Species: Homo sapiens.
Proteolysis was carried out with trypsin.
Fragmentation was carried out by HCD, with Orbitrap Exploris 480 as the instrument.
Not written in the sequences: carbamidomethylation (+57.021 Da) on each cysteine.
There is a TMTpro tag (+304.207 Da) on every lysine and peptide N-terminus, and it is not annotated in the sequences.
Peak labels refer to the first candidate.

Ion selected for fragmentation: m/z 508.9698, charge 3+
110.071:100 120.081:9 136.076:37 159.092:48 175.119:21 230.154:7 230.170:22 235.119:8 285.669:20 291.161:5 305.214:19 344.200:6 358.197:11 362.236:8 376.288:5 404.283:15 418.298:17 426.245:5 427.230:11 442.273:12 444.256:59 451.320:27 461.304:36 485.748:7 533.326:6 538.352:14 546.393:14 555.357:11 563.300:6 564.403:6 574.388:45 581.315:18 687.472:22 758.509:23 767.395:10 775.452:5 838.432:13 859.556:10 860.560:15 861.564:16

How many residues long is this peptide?
A total of 11 residues.

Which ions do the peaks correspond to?
* 175.119 = y1
* 444.256 = y4
* 581.315 = y5
* 291.161 = y5(2+)
* 767.395 = y6
* 838.432 = y7
* 404.283 = b1
* 461.304 = b2
* 574.388 = b3
* 687.472 = b4
* 758.509 = b5
* 426.245 = y4-18
* 427.230 = y4-17
* 563.300 = y5-18
* 376.288 = a1
* 546.393 = a3
* 235.119 = int HP
* 110.071 = Imm-H
* 159.092 = Imm-W
* 305.214 = intact tag

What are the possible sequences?
1) VGIIAWHPTAR | almost certain, 99%

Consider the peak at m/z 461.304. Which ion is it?
m/z 461.304 is assigned as b2, that is, the first 2 residues (VG), charge 1+.

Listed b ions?
b1, b2, b3, b4 and b5.

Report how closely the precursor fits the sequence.
theoretical_mz=508.9705; error=-1.4 ppm.